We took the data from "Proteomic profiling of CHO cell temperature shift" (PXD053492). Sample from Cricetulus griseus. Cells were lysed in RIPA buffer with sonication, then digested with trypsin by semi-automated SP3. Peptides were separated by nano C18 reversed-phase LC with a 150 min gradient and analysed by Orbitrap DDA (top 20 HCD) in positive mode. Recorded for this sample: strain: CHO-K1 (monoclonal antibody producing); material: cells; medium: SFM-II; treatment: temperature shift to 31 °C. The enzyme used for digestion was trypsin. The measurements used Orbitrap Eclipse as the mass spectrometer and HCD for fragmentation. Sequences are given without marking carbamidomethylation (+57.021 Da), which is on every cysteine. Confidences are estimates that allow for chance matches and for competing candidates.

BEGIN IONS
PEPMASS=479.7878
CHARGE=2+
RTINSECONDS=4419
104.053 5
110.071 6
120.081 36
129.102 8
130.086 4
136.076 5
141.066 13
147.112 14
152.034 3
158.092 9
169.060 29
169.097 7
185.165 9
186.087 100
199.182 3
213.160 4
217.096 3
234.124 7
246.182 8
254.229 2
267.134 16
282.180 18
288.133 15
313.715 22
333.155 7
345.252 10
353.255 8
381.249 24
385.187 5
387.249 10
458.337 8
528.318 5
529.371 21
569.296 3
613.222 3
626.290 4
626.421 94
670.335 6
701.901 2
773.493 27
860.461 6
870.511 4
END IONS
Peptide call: ANFPALVVK
Estimated confidence: 0.99
PTMs: none
Precursor mass error: -3.9 ppm
Explained intensity: 80%
Bonds covered: 7 of 8
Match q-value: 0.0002
Measured neutral mass: 957.561 Da
Specificity: one end was not made by the enzyme
Order not fixed by the main ion series: A1-N2
Identified fragments: 147.11 y1 | 246.18 y2 | 345.25 y3 | 458.34 y4 | 529.37 y5 | 626.42 y6 | 313.72 y6++ | 773.49 y7 | 387.25 y7++ | 186.09 b2 | 333.16 b3 | 129.10 y1-H2O | 130.09 y1-NH3 | 870.51 y8-NH3 | 169.06 b2-NH3 | 158.09 a2 | 169.10 internal PA | 185.17 internal LV-CO | 213.16 internal LV | 282.18 internal PAL | 381.25 internal PALV | 120.08 imm F